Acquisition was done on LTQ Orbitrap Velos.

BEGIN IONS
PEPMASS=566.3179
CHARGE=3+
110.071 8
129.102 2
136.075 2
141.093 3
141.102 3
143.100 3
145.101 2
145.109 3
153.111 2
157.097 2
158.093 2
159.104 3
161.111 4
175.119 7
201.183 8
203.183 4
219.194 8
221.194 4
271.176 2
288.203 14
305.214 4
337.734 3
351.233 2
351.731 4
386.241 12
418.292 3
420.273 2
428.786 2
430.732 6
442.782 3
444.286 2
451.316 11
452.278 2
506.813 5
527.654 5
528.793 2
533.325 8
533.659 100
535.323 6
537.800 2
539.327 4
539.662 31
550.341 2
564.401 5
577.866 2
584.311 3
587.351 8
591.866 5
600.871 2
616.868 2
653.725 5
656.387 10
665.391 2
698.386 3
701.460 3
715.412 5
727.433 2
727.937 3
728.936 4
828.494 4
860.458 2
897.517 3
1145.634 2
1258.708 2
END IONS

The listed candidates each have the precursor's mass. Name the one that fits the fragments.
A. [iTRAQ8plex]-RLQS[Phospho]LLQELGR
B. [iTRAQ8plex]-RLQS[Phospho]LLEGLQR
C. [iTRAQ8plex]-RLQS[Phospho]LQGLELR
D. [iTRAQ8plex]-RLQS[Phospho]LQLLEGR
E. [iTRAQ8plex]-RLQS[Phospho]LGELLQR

[iTRAQ8plex]-RLQS[Phospho]LQGLELR, labeled C. Looking at matched b and y ions, we get 4 for A, 4 for B, 7 for C, 5 for D and 4 for E.

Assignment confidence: 99%
Peak labels:
158.093,y1-NH3+
175.119,y1+
271.176,y2-NH3+
288.203,y2+
305.214,cleaved tag
351.731,b3++
386.241,b4-H3PO4++
442.782,b5-H3PO4++
506.813,b6-H3PO4++
533.659,p-H3PO4+++
535.323,b7-H3PO4++
584.311,b7++
587.351,y5+
591.866,b8-H3PO4++
656.387,b9-H3PO4++
698.386,y6-NH3+
715.412,y6+
828.494,y7+
897.517,y8-H3PO4+